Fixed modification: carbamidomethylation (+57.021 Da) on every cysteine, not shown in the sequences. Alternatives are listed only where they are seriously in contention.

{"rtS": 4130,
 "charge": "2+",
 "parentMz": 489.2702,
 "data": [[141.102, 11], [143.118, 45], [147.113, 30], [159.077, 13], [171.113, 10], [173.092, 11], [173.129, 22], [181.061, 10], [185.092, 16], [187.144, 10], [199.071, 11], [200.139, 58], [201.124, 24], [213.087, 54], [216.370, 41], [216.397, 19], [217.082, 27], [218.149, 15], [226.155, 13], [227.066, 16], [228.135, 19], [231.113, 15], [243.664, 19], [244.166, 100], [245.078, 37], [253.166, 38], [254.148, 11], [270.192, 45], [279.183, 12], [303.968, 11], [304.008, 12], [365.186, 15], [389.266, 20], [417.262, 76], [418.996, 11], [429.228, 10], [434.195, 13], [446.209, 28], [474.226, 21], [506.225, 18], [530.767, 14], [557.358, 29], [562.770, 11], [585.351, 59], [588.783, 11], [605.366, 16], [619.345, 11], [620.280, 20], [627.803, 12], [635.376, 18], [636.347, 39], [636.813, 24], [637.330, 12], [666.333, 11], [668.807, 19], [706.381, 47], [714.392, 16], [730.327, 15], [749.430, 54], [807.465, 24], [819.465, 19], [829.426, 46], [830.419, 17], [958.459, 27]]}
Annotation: 147.11 = y1 +K | 244.17 = y2 +P | 706.38 = y6 | 819.47 = y7 +L | 159.08 = b2 +AS | 619.35 = b6 | 226.16 = y2-H2O | 254.15 = b3-H2O
What it could be:
* ASLSFLDPK | fairly high
Modifications: none
Molecular formula: C45H72N10O14
Precursor error: +3.0 ppm
Explained intensity: 16%
Bond coverage: 5 of 8
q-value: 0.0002

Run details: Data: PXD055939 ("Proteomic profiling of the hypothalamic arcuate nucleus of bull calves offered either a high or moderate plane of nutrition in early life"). The sample comes from Bos taurus. Peptides were produced with trypsin as the protease. These are HCD spectra acquired on Q Exactive HF.